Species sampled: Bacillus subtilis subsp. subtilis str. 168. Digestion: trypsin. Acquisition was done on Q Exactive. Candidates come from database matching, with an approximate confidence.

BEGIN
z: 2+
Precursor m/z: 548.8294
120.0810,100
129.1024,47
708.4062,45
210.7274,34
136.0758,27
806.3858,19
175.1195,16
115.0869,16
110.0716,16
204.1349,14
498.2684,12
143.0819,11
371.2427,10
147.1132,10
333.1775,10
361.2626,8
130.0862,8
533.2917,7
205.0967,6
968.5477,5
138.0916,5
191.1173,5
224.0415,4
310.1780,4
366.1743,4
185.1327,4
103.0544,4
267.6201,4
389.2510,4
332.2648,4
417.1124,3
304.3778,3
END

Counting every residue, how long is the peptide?
Length: 9 residues.

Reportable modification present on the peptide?
No.

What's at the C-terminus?
The residue is arginine (R).

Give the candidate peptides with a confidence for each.
KFIPLPPER (99%)

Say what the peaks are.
{"120.0810": "immonium F", "175.1195": "y1", "361.2626": "a3", "371.2427": "b3-H2O", "498.2684": "y4", "708.4062": "y6"}

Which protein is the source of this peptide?
UvrABC system protein A (uvrA, O34863), residues 596 to 604.

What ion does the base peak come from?
Peak m/z 120.0810 -> immonium F: the immonium ion of phenylalanine.